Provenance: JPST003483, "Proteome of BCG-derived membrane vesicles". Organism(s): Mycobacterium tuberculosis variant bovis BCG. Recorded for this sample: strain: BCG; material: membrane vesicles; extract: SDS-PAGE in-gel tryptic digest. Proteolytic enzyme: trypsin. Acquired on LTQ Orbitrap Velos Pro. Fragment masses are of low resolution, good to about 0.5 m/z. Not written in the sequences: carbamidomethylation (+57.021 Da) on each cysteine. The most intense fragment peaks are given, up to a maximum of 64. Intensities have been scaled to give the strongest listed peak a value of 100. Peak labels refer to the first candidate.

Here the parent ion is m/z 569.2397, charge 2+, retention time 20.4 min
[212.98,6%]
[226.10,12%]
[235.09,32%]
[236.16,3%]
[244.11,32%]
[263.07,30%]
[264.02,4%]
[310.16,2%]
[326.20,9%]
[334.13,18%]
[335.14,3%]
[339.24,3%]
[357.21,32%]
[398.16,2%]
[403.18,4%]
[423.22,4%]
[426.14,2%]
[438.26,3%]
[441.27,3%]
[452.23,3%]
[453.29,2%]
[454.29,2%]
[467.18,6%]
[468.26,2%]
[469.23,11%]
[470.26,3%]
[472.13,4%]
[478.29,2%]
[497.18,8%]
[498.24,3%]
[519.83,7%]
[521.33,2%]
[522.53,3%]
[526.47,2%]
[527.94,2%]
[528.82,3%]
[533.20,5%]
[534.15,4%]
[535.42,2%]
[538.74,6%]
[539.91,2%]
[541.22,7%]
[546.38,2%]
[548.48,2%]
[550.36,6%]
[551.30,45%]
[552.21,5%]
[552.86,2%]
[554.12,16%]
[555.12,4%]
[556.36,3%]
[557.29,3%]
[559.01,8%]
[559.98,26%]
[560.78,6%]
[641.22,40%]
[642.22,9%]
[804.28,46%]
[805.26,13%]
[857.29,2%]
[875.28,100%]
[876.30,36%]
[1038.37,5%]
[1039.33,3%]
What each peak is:
467.18,y3
554.12,y4
641.22,y5
804.28,y6
875.28,y7
438.26,y7^2+
1038.37,y8
519.83,y8^2+
263.07,b2
334.13,b3
497.18,b4
857.29,y7-H2O
235.09,a2
469.23,a4
559.98,prec-H2O^2+
468.26,y3 isotope
498.24,b4 isotope
555.12,y4 isotope
642.22,y5 isotope
805.26,y6 isotope
876.30,y7 isotope
1039.33,y8 isotope
Peptide call: VYAYSSCCK
P(correct): 99%
PTMs: only the fixed ones | Explained intensity: 62% | Bonds covered: 6 of 8 | Order not shown by the fragments: C7-K9